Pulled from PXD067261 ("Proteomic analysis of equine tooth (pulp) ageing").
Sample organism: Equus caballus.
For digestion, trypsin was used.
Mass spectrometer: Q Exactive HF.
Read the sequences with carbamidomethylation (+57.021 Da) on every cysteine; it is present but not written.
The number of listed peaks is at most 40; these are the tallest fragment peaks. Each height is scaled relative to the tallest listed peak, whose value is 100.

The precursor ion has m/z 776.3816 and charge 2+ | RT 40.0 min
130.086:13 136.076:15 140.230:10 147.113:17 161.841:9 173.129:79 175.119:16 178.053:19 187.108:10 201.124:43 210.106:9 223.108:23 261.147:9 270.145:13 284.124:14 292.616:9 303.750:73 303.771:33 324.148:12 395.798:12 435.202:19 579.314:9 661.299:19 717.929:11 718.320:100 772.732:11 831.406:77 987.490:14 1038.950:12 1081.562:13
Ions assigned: 147.113 is y1 +K; 435.202 is y4 +CGA; 661.299 is y6 +PE; 718.320 is y7 +G; 831.406 is y8 +L; 987.490 is y10 +GV; 201.124 is b2 +TV; 130.086 is y1-NH3; 270.145 is b3-H2O; 173.129 is a2; 187.108 is int(VS); 284.124 is int(GPE); 136.076 is imm. Y
Ranking:
- TVSYNGVLGPECGAK, firm, 99%
Elemental formula: C66H106N18O23S | Monoisotopic mass: 1550.7399 Da | Share of listed intensity explained: 60% | Cleavages seen: 7 of 14 | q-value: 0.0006 | Precursor neutral mass: 1550.749 Da | Order not shown by the fragments: T1-V2, S3-N5, G6-V7, P10-E11, C12-A14